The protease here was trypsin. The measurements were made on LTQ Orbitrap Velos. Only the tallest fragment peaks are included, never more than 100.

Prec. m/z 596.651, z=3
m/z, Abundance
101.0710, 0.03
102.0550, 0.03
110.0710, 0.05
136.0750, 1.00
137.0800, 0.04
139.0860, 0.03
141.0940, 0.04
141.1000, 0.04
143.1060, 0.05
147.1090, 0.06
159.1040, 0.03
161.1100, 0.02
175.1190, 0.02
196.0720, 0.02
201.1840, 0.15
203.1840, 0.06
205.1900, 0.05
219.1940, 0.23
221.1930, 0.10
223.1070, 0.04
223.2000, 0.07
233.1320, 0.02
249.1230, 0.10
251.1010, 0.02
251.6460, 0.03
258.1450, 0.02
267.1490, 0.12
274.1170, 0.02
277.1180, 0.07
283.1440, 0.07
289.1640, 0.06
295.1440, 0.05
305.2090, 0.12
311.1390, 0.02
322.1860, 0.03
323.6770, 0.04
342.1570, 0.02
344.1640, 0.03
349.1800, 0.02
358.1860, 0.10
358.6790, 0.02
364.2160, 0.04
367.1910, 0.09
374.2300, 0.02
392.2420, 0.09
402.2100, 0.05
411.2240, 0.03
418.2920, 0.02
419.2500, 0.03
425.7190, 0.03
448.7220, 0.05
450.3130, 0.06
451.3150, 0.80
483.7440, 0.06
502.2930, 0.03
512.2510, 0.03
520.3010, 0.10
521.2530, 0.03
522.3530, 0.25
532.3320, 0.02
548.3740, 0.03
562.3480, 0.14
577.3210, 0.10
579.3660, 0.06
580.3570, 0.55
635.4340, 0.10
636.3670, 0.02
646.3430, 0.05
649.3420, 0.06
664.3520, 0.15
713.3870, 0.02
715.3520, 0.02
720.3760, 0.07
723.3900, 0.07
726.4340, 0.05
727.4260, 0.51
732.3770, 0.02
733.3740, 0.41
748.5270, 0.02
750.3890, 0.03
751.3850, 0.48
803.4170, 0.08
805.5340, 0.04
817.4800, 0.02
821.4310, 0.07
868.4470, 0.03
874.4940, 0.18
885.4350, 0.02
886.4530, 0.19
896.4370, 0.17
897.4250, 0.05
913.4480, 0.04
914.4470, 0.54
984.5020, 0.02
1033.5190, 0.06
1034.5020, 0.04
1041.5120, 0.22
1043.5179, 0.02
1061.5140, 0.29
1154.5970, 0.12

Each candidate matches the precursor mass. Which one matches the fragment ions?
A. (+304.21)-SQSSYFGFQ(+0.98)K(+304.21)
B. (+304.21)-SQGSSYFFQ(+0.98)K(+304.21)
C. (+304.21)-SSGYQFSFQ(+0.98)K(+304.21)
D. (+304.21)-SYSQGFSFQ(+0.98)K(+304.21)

B, which is (+304.21)-SQGSSYFFQ(+0.98)K(+304.21).

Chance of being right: 99%
Explained peaks: 101.0710 Imm-Q, 136.0750 Imm-Y, 137.0800 Imm-Y 13C, 223.1070 internal SY-CO, 249.1230 internal FQ(+0.98)-CO, 251.1010 internal SY, 267.1490 internal FF-CO, 277.1180 internal FQ(+0.98), 283.1440 internal YF-CO, 295.1440 internal FF, 305.2090 cleaved tag, 311.1390 internal YF, 364.2160 y3++, 392.2420 b1+, 451.3150 y1+, 502.2930 b2-H2O+, 520.3010 b2+, 562.3480 y2-H2O+, 577.3210 b3+, 580.3570 y2+, 646.3430 b4-H2O+, 664.3520 b4+, 723.3900 a5+, 727.4260 y3+, 733.3740 b5-H2O+, 751.3850 b5+, 874.4940 y4+, 886.4530 a6+, 896.4370 b6-H2O+, 897.4250 b6-NH3+, 914.4470 b6+, 1033.5190 a7+, 1061.5140 b7+